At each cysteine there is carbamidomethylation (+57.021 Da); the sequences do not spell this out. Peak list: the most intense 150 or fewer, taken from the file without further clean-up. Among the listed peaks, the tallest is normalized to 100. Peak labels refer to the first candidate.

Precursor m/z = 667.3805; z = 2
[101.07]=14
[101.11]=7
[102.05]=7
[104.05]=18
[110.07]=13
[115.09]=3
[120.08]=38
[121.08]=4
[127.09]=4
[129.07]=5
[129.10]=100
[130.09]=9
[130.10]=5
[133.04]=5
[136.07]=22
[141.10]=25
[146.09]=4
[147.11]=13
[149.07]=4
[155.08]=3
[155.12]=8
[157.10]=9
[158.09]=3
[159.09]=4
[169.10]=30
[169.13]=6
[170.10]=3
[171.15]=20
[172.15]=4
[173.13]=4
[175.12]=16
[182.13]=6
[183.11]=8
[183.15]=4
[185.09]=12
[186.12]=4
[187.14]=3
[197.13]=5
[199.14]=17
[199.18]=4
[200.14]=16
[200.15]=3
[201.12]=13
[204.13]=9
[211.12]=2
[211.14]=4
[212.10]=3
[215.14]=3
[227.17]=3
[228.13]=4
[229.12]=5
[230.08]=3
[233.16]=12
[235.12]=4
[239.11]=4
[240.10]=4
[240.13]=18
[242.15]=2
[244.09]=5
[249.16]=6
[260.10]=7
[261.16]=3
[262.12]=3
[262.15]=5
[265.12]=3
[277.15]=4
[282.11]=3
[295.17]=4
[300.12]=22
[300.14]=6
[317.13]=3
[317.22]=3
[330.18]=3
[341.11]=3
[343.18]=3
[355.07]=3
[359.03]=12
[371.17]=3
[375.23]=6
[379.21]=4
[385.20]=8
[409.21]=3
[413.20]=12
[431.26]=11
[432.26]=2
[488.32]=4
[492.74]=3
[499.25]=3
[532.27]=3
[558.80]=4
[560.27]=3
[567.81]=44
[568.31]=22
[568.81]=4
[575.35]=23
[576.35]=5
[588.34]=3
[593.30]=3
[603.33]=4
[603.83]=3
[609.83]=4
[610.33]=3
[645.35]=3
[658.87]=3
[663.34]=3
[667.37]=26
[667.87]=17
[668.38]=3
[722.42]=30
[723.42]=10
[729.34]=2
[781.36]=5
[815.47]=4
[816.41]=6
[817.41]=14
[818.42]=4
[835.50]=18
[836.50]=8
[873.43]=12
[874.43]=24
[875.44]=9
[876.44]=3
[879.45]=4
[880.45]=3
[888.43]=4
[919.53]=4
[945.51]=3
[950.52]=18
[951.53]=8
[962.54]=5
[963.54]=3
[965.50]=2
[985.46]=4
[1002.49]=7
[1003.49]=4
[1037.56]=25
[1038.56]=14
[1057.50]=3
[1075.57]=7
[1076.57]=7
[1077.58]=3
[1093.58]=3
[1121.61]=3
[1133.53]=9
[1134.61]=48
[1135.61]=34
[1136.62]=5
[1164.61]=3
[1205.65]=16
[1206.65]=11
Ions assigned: 175.12 y1 +R; 262.15 y2 +S; 375.23 y3 +I; 488.32 y4 +I; 575.35 y5 +S; 722.42 y6 +F; 835.50 y7 +L; 950.52 y8 +D; 1037.56 y9 +S; 1134.61 y10 +P; 567.81 y10++; 1205.65 y11 +A; 603.33 y11++; 200.14 b2 +KA; 499.25 b5 +PSD; 158.09 y1-NH3; 558.80 y10-H2O++; 182.13 b2-H2O; 183.11 b2-NH3; 101.11 a1; 658.87 parent-NH3++; 667.37 parent++; 282.11 internal PSD-H2O; 300.12 internal PSD; 413.20 internal PSDL; 560.27 internal PSDLF; 120.08 Imm-F; 121.08 Imm-F isotope; 568.31 y10++ isotope; 568.81 y10++ 2nd isotope; 576.35 y5 isotope; 603.83 y11++ isotope; 667.87 parent++ isotope; 668.38 parent++ 2nd isotope; 723.42 y6 isotope; 836.50 y7 isotope; 951.53 y8 isotope; 1038.56 y9 isotope; 1135.61 y10 isotope; 1136.62 y10 2nd isotope; 1206.65 y11 isotope
Candidate peptides:
* KAPSDLFSIISR | 99%
Modifications: none; Elemental formula: C60H100N16O18; Error: +4.7 ppm; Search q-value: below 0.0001; Neutral mass: 1332.746 Da
Apparently also in the isolation window: VVMQGPGPWGFR/2 at m/z 665.84, with 199.14 b2; 330.18 b3; 379.21 y3; 816.41 y7; 873.43 y8

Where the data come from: The specimen is from Sparus aurata. Peptides were generated by digestion with trypsin. Which instrument? Q Exactive.